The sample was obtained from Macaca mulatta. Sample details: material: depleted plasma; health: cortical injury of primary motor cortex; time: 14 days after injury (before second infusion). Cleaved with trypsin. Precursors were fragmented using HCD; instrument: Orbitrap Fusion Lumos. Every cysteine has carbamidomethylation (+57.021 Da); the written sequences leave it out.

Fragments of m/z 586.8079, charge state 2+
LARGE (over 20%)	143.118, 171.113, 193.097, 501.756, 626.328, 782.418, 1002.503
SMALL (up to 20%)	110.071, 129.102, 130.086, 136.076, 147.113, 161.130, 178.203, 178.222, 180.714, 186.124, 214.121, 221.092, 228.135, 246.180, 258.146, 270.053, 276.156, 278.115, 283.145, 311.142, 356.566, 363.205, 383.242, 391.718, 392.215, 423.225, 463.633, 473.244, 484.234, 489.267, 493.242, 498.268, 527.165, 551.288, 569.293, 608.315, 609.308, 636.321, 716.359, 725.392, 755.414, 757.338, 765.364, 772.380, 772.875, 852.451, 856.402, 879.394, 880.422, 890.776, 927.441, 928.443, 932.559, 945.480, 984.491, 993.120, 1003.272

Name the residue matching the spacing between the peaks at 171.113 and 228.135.
The step is 57.022; glycine (G) has residue mass 57.021 and matches it.

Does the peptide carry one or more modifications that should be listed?
No, none to report.

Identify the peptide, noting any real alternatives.
AVGYGVQDHVK
Conf.: high, 99%
Alternatives: nothing close

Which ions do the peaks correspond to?
  110.071 imm(H)
  129.102 y1-H2O
  130.086 y1-NH3
  136.076 imm(Y)
  143.118 a2
  147.113 y1
  171.113 b2
  193.097 int GY-CO
  221.092 int GY
  228.135 b3
  246.180 y2
  278.115 int GYG
  363.205 y6++
  383.242 y3
  391.718 y7++
  473.244 y8++
  493.242 y9-NH3++
  498.268 y4
  501.756 y9++
  551.288 y10++
  608.315 y5-H2O
  609.308 y5-NH3
  626.328 y5
  725.392 y6
  782.418 y7
  927.441 b9
  945.480 y8
  984.491 y9-H2O
  1002.503 y9

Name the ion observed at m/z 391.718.
m/z 391.718 corresponds to y7++, i.e. the last 7 residues (GVQDHVK), charge 2+.

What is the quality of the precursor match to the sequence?
Using the theoretical m/z of 586.8066, one obtains an error of +2.3 ppm.

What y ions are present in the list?
y1, y2, y3, y4, y5, y6, y7, y8, y9 and y10.